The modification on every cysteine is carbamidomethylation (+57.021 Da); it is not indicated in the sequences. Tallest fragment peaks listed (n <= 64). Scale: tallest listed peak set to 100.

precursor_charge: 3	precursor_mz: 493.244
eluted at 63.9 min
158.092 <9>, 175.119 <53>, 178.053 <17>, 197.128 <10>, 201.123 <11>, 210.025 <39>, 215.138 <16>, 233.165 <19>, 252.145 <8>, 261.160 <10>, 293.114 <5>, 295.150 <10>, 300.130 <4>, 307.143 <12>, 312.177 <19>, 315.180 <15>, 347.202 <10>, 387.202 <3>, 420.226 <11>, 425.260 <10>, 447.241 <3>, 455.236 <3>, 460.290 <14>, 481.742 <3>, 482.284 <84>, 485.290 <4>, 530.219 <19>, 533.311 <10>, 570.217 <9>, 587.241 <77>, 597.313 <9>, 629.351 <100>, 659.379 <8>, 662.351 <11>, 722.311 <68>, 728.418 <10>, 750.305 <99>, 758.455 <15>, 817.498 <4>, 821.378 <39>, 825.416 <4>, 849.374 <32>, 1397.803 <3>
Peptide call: [Formyl]-DRTEGYVFGLHR
Certainty: favoured, 75%
Observed mass: 1476.710 Da
Marked peaks: 158.092 = y1-17, 175.119 = y1, 295.150 = y2-17, 300.130 = b2, 312.177 = y2, 315.180 = y5^2, 425.260 = y3, 455.236 = int(FGLH), 482.284 = y4, 530.219 = b4, 570.217 = b5-17, 587.241 = b5, 629.351 = y5, 722.311 = a6, 728.418 = y6, 750.305 = b6, 821.378 = a7, 849.374 = b7

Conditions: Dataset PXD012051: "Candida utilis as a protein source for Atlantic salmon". The biological source of the sample is Salmo salar. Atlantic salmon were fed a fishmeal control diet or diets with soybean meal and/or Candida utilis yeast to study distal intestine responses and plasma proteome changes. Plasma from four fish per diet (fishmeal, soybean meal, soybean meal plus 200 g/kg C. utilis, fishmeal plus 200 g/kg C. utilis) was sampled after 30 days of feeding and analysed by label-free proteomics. Experimental condition: material: blood plasma. Digest: trypsin. The instrument used was Q Exactive.